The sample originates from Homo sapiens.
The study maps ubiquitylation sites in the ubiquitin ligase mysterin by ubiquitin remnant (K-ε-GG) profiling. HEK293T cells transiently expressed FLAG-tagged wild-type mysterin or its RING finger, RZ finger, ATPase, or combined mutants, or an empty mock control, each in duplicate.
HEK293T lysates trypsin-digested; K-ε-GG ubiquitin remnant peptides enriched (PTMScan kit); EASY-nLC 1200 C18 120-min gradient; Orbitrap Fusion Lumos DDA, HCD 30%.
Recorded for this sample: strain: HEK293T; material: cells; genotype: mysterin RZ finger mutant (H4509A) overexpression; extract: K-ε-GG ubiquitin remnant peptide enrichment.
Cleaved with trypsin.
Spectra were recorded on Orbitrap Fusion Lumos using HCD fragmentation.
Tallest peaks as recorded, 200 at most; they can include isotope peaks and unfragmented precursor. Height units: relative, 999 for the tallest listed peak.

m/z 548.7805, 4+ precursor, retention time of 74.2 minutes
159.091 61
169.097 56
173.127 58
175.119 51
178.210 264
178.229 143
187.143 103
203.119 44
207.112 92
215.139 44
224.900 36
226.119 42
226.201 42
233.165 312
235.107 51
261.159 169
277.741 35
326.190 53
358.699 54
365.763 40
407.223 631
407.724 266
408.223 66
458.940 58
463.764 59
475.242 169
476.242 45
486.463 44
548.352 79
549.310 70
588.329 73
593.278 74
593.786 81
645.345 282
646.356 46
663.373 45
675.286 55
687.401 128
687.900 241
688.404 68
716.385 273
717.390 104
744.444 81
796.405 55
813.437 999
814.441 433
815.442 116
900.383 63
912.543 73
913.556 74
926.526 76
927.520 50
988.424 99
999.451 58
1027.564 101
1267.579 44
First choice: IFMEK(gg)GDMVTLPAGIYHR - firm, 99%
PTMs: a diglycine remnant of ubiquitin on K5
Chemical formula: C98H154N26O27S2
Calculated mass: 2191.0918 Da
Error: +0.5 ppm
Matched intensity: 65%
Backbone bonds with an ion: 9 of 17
From protein: Acireductone dioxygenase (ADI1, Q9BV57)
Organism: Homo sapiens
Measured neutral mass: 2191.093 Da
Residues the ladder does not order: I1-F2, M3-V9, Y16-H17
Peak identities: 175.119: y1, 475.242: y3, 588.329: y4, 645.345: y5, 716.385: y6, 358.699: y6^2, 813.437: y7, 407.223: y7^2, 926.526: y8, 463.764: y8^2, 1027.564: y9, 261.159: b2, 796.405: y7-NH3, 233.165: a2, 169.097: int(PA), 187.143: int(TL-CO), 215.139: int(TL), 226.119: int(PAG), 407.724: y7^2+i, 408.223: y7^2+2i, 476.242: y3+i, 717.390: y6+i, 814.441: y7+i, 815.442: y7+2i